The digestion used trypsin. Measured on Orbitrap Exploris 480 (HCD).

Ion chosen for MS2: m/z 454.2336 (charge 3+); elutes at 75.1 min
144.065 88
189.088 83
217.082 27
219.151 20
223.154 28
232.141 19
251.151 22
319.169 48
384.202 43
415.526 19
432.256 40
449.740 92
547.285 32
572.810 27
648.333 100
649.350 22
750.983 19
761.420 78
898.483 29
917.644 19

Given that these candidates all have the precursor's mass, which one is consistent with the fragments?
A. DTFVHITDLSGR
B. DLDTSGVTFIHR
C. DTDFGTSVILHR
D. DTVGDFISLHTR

The answer is A, DTFVHITDLSGR.

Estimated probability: 0.99
Annotated peaks: 189.088 is a2; 217.082 is b2; 223.154 is int(HI-CO); 232.141 is y2; 251.151 is int(HI); 319.169 is y3; 384.202 is int(FVH); 432.256 is y4; 449.740 is y8++; 547.285 is y5; 572.810 is y10++; 648.333 is y6; 761.420 is y7; 898.483 is y8